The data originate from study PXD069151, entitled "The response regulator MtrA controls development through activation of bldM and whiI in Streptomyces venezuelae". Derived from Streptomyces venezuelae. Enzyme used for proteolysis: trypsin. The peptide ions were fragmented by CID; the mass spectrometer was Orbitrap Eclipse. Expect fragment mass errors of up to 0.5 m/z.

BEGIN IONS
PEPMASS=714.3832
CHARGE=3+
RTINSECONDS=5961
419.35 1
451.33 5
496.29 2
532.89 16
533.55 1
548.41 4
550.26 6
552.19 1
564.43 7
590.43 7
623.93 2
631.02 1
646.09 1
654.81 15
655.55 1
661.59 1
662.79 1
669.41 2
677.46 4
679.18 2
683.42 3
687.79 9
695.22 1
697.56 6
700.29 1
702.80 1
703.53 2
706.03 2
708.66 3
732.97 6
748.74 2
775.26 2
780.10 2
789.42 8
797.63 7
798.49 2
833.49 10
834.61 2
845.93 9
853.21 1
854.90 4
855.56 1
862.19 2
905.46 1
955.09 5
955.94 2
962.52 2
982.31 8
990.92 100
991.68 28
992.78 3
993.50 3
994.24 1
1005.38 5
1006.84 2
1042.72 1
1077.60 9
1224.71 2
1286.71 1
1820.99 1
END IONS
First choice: no reliable match
Measured neutral mass: 2140.128 Da